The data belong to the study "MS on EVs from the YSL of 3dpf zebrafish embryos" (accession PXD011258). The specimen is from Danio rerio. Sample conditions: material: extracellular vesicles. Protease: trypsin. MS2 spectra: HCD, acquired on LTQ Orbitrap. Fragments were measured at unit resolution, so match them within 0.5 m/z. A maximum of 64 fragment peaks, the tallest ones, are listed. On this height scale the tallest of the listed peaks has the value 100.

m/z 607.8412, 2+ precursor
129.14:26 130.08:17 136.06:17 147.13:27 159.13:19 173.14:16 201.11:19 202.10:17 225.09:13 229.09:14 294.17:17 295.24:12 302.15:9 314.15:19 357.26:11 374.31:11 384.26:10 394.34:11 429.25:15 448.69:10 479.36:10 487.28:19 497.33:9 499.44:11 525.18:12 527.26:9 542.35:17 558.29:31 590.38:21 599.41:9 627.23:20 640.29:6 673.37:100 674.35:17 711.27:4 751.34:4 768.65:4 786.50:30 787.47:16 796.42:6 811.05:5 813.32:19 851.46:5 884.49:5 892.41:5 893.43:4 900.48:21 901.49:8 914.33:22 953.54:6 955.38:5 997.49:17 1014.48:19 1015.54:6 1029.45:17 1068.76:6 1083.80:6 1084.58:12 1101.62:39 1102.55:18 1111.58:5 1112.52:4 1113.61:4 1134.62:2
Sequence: ISNNLN[Deamidated]ALNIK [very high, 99%]
Formula: C52H91N15O18
Calculated monoisotopic mass: 1213.6667 Da
Bond coverage: 10 of 10
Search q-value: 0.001
Protein: Apolipoprotein Bb, tandem duplicate 1 isoform X1 (apobb.1, A0A8M2B7H0)
Position in protein: 1683-1693
Measured neutral mass: 1213.668 Da
Marked peaks:
129.14 26 y(1)-H2O
130.08 17 ?
136.06 17 ?
147.13 27 y(1)
159.13 19 ?
173.14 16 a(2)
201.11 19 b(2)
202.10 17 ?
225.09 13 ?
229.09 14 ?
294.17 17 ?
295.24 12 ?
302.15 9 ?
314.15 19 ?
357.26 11 y(3)-NH3
374.31 11 y(3)
384.26 10 ?
394.34 11 ?
429.25 15 b(4)
448.69 10 ?
479.36 10 ?
487.28 19 y(4)
497.33 9 ?
499.44 11 ?
525.18 12 b(5)-NH3
527.26 9 ?
542.35 17 b(5)
558.29 31 y(5)
590.38 21 ?
599.41 9 ?
627.23 20 ?
640.29 6 b(6)-NH3
673.37 100 y(6)
674.35 17 y(6)+i
711.27 4 b(7)-NH3
751.34 4 ?
768.65 4 ?
786.50 30 y(7)
787.47 16 y(7)+i
796.42 6 ?
811.05 5 ?
813.32 19 ?
851.46 5 ?
884.49 5 ?
892.41 5 ?
893.43 4 ?
900.48 21 y(8)
901.49 8 y(8)+i
914.33 22 ?
953.54 6 ?
955.38 5 b(9)
997.49 17 y(9)-NH3
1014.48 19 y(9)
1015.54 6 y(9)+i
1029.45 17 ?
1068.76 6 ?
1083.80 6 ?
1084.58 12 y(10)-NH3
1101.62 39 y(10)
1102.55 18 y(10)+i
1111.58 5 ?
1112.52 4 ?
1113.61 4 ?
1134.62 2 ?